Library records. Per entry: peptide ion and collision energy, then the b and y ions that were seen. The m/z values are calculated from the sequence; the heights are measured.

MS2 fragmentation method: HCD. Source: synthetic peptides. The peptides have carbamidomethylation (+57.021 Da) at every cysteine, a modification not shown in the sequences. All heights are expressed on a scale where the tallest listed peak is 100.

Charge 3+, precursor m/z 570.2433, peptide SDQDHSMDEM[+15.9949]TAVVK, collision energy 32
147.113 92 y(1)
203.066 90 b(2)
208.647 2 y(4)^2
246.181 97 y(2)
259.171 3 y(5)^2
331.125 5 b(3)
332.689 8 y(6)^2
335.625 8 b(6)^2
345.250 47 y(3)
397.210 6 y(7)^2
416.287 66 y(4)
446.152 4 b(4)
454.723 3 y(8)^2
458.659 17 b(8)^2
517.334 100 y(5)
523.180 13 b(9)^2
583.211 22 b(5)
596.698 9 b(10)^2
632.289 25 y(11)^2
647.222 8 b(11)^2
664.370 45 y(6)
670.243 31 b(6)
682.740 4 b(12)^2
689.802 20 y(12)^2
753.832 25 y(13)^2
793.412 20 y(7)
801.283 17 b(7)
811.345 33 y(14)^2
908.439 26 y(8)
916.310 47 b(8)
1039.480 7 y(9)
1045.353 30 b(9)
1126.512 13 y(10)
1192.388 3 b(10)

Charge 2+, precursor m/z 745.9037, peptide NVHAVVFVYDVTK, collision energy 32
147.113 25 y(1)
214.119 4 b(2)
248.160 51 y(2)
347.229 28 y(3)
351.178 79 b(3)
384.214 2 b(7)^2
422.215 63 b(4)
433.748 3 b(8)^2
462.256 20 y(4)
515.279 2 b(9)^2
521.283 41 b(5)
535.300 1 y(9)^2
572.793 1 b(10)^2
620.352 28 b(6)
625.319 29 y(5)
639.348 100 y(11)^2
672.851 1 b(12)^2
688.882 4 y(12)^2
724.388 19 y(6)
767.420 26 b(7)
866.488 20 b(8)
871.456 34 y(7)
970.524 47 y(8)
1029.552 3 b(9)
1069.593 55 y(9)
1140.630 60 y(10)
1144.579 15 b(10)
1243.647 3 b(11)
1277.689 18 y(11)
1344.695 1 b(12)

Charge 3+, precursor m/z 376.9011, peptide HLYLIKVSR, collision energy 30
175.119 32 y(1)
245.161 10 y(4)^2
251.150 58 b(2)
262.151 35 y(2)
301.703 3 y(5)^2
358.245 4 y(6)^2
361.219 100 y(3)
414.214 71 b(3)
439.777 8 y(7)^2
489.314 99 y(4)
496.319 4 y(8)^2
527.298 55 b(4)
602.398 20 y(5)
640.382 8 b(5)
715.482 8 y(6)
878.546 1 y(7)

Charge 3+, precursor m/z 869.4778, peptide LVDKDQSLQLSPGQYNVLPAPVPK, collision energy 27
147.113 7 y(1)
213.160 17 b(2)
244.166 74 y(2)
304.692 3 y(6)^2
328.187 3 b(3)
440.287 23 y(4)
450.245 2 b(8)^2
511.324 4 y(5)
514.275 21 b(9)^2
570.817 8 b(10)^2
571.309 14 b(5)
608.377 100 y(6)
614.333 7 b(11)^2
662.859 3 b(12)^2
690.388 91 y(13)^2
699.367 11 b(6)
721.461 55 y(7)
733.904 21 y(14)^2
786.399 13 b(7)
820.529 15 y(8)
836.931 4 b(15)^2
899.483 22 b(8)
934.572 27 y(9)
943.486 7 b(17)^2
1027.542 20 b(9)
1097.635 25 y(10)
1140.626 16 b(10)
1225.694 6 y(11)
1227.658 32 b(11)
1230.660 5 b(23)^2
1282.715 9 y(12)
1379.768 44 y(13)
1466.800 11 y(14)

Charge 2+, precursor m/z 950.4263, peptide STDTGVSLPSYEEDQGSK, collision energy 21
147.113 1 y(1)
189.087 1 b(2)
234.145 1 y(2)
291.166 3 y(3)
304.114 1 b(3)
405.162 6 b(4)
419.225 3 y(4)
462.183 7 b(5)
534.252 3 y(5)
561.251 23 b(6)
570.246 1 y(10)^2
626.788 1 y(11)^2
648.284 10 b(7)
663.294 3 y(6)
719.838 1 y(13)^2
748.349 1 y(14)^2
761.368 29 b(8)
792.337 4 y(7)
798.873 4 y(15)^2
856.386 2 y(16)^2
858.420 1 b(9)
906.910 1 y(17)^2
945.452 1 b(10)
955.400 2 y(8)
1042.432 3 y(9)
1108.516 1 b(11)
1139.485 100 y(10)
1237.558 1 b(12)
1252.569 11 y(11)
1339.601 32 y(12)
1366.601 1 b(13)
1438.670 3 y(13)
1481.628 1 b(14)
1495.691 4 y(14)
1596.739 1 y(15)
1609.686 1 b(15)
1666.708 1 b(16)
1812.813 1 y(17)

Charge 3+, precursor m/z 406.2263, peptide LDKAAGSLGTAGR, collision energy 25
175.119 6 y(1)
202.616 6 y(4)^2
229.118 4 b(2)
231.127 3 y(5)^2
232.140 8 y(2)
278.658 11 b(6)^2
287.669 2 y(6)^2
303.178 28 y(3)
322.174 4 b(7)^2
404.225 28 y(4)
461.247 100 y(5)
494.780 5 y(11)^2
499.287 3 b(5)
552.294 12 y(12)^2
556.309 8 b(6)
574.331 6 y(6)
643.341 43 b(7)
756.425 3 b(8)
789.421 2 y(9)
813.446 2 b(9)

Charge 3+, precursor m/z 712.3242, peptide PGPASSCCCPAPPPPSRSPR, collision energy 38
155.081 70 b(2)
175.119 23 y(1)
252.134 22 b(3)
272.172 19 y(2)
323.171 24 b(4)
359.204 15 y(3)
398.725 30 y(7)^2
447.251 49 y(8)^2
495.778 91 y(9)^2
579.823 37 y(11)^2
659.838 27 y(12)^2
739.853 44 y(13)^2
796.442 13 y(7)
819.869 30 y(14)^2
863.385 56 y(15)^2
893.495 22 y(8)
906.901 100 y(16)^2
942.419 68 y(17)^2
977.327 18 b(9)
990.548 44 y(9)
990.945 20 y(18)^2
1019.456 87 y(19)^2

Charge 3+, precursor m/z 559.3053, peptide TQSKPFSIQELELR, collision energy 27
175.119 12 y(1)
209.126 1 y(3)^2
230.114 75 b(2)
265.668 5 y(4)^2
288.203 39 y(2)
317.146 6 b(3)
330.190 1 y(5)^2
345.184 2 b(6)^2
388.701 10 b(7)^2
394.219 20 y(6)^2
417.246 37 y(3)
445.241 17 b(4)
445.243 17 b(8)^2
450.761 8 y(7)^2
494.277 1 y(8)^2
509.272 16 b(9)^2
530.330 59 y(4)
542.293 3 b(5)
567.811 1 y(9)^2
573.793 10 b(10)^2
616.338 44 y(10)^2
630.335 1 b(11)^2
659.372 100 y(5)
680.385 8 y(11)^2
689.362 4 b(6)
694.856 1 b(12)^2
723.901 82 y(12)^2
751.398 1 b(13)^2
776.394 34 b(7)
787.431 85 y(6)
787.930 4 y(13)^2
889.478 18 b(8)
900.515 5 y(7)
987.547 5 y(8)
1017.536 2 b(9)
1134.615 1 y(9)
1146.579 2 b(10)
1231.668 13 y(10)

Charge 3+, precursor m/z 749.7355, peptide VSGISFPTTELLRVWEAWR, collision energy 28
175.119 2 y(1)
187.108 11 b(2)
244.129 10 b(3)
357.213 6 b(4)
361.198 1 y(2)
432.235 3 y(3)
444.245 2 b(5)
501.767 1 y(7)^2
558.309 1 y(8)^2
561.278 1 y(4)
591.314 3 b(6)
614.851 1 y(9)^2
679.372 1 y(10)^2
729.896 1 y(11)^2
747.357 1 y(5)
780.420 3 y(12)^2
828.946 81 y(13)^2
846.426 1 y(6)
902.481 30 y(14)^2
945.997 100 y(15)^2
1002.527 5 y(7)
1002.539 5 y(16)^2
1031.049 29 y(17)^2
1074.565 18 y(18)^2

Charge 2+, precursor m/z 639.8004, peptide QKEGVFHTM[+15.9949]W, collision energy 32
205.097 69 y(1)
257.161 9 b(2)
352.133 56 y(2)
386.203 38 b(3)
413.714 7 b(7)^2
453.180 54 y(3)
537.755 30 b(9)^2
575.771 23 y(9)^2
590.239 77 y(4)
737.308 77 y(5)
826.421 13 b(7)
836.376 24 y(6)
893.397 100 y(7)
927.468 9 b(8)
1022.440 93 y(8)
1074.504 9 b(9)

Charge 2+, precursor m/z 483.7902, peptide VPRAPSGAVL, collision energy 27
132.102 16 y(1)
197.128 1 b(2)
231.170 16 y(2)
302.207 1 y(3)
304.679 1 b(6)^2
333.190 1 b(7)^2
353.230 1 b(3)
359.229 1 y(4)
368.709 33 b(8)^2
418.243 12 b(9)^2
424.267 1 b(4)
434.256 2 y(9)^2
521.319 1 b(5)
543.314 1 y(6)
608.352 1 b(6)
614.351 1 y(7)
665.373 5 b(7)
736.410 100 b(8)
770.452 1 y(8)
835.478 25 b(9)
867.505 3 y(9)

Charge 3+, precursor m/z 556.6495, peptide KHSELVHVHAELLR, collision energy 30
175.119 38 y(1)
266.161 15 b(2)
369.716 47 y(6)^2
416.227 23 b(7)^2
419.251 19 y(7)^2
465.761 7 b(8)^2
487.780 20 y(8)^2
534.291 9 b(9)^2
593.856 10 y(10)^2
601.367 41 y(5)
658.378 10 y(11)^2
701.894 100 y(12)^2
738.426 61 y(6)
770.423 74 y(13)^2
831.447 9 b(7)
837.494 14 y(7)
974.553 12 y(8)